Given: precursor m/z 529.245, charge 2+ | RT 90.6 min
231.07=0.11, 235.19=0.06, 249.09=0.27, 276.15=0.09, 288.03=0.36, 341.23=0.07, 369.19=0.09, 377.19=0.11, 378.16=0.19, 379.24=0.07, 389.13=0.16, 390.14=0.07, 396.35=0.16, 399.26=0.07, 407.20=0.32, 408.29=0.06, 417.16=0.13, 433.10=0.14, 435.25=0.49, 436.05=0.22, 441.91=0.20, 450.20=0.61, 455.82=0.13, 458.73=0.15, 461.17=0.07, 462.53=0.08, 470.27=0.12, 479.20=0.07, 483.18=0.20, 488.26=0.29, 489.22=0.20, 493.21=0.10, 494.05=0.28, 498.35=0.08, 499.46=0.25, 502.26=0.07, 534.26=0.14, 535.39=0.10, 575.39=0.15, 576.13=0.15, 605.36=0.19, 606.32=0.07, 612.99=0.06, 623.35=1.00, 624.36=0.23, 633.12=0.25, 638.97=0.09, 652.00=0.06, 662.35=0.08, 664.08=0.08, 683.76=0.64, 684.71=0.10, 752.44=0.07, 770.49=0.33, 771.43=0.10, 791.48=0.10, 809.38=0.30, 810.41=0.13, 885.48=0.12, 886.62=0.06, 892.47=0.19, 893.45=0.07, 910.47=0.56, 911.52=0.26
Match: N[Deamidated]GDFVKFTE (very high)
Modified residues: deamidation on N1
Formula: C48H68N10O17
Monoisotopic mass: 1056.4764 Da
Intensity explained: 48%
Protein: Ubiquitin-activating enzyme E1 1 (ptr3, O94609)
Position in protein: 206-214
Residues whose order the peaks leave open: N1-G2
Ions assigned: 249.09 y2 +TE, 396.35 y3 +F, 623.35 y5 +VK, 770.49 y6 +F, 885.48 y7 +D, 288.03 b3 +N[Deamidated]GD, 435.25 b4 +F, 534.26 b5 +V, 662.35 b6 +K, 809.38 b7 +F, 910.47 b8 +T, 231.07 y2-H2O, 378.16 y3-H2O, 605.36 y5-H2O, 752.44 y6-H2O, 417.16 b4-H2O, 791.48 b7-H2O, 892.47 b8-H2O, 379.24 y3-H2O M+1, 624.36 y5 M+1, 771.43 y6 M+1, 810.41 b7 M+1, 886.62 y7 M+1, 911.52 b8 M+1

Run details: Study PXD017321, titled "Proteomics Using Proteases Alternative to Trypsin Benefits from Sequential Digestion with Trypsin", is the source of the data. Organism(s): Schizosaccharomyces pombe OY26. Sample details: strain: oy26; material: whole cell lysate; extract: in-gel digest with GluC. Enzyme used for proteolysis: Glu-C. The spectra come from LTQ Orbitrap Elite, and fragmentation was by CID. The fragment scans are low resolution (about ±0.5 m/z).